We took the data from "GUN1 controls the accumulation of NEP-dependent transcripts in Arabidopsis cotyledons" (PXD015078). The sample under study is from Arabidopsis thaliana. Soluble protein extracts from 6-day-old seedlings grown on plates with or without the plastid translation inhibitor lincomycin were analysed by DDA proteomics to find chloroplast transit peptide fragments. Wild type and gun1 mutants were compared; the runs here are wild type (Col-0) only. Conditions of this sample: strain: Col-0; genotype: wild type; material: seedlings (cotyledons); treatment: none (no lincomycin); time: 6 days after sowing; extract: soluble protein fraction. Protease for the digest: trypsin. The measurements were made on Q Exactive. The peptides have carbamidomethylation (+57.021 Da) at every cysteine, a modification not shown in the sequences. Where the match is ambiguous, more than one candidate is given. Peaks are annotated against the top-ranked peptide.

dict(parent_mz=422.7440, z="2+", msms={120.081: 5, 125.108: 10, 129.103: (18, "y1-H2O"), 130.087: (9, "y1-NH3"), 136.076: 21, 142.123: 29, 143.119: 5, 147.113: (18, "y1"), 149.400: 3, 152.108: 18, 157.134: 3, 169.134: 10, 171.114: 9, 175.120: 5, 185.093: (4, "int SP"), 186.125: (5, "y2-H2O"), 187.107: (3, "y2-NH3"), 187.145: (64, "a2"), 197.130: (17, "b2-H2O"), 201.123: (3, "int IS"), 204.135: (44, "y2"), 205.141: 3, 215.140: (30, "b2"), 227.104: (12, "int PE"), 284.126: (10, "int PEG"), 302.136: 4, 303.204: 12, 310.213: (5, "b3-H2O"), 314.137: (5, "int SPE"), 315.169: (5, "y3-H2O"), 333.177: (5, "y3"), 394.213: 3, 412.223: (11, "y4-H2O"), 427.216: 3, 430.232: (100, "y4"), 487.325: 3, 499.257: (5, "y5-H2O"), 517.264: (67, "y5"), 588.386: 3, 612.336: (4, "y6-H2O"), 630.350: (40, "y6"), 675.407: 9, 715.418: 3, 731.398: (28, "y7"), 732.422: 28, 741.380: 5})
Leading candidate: LTISPEGK [99%]
Modifications: none | Chemical formula: C37H65N9O13 | Precursor error: +3.9 ppm | Bonds covered: 7 of 7 | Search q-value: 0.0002 | Precursor neutral mass: 843.473 Da